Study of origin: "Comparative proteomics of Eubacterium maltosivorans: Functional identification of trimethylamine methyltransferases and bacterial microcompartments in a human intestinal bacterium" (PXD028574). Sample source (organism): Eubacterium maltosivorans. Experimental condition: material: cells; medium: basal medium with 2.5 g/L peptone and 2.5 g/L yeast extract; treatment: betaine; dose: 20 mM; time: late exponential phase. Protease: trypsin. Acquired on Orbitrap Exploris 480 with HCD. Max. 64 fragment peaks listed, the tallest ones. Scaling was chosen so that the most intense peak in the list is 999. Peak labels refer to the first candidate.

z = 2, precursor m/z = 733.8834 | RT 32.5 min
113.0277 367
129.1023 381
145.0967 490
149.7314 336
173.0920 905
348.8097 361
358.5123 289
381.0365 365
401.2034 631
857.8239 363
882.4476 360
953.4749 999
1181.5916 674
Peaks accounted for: 129.10 y1-H2O, 145.10 a2, 173.09 b2, 401.20 b4, 882.45 y7, 953.47 y8, 1181.59 y10
First choice: TAIDIAC[+71.0371]YDLIGK - 35%
Measured neutral mass: 1465.752 Da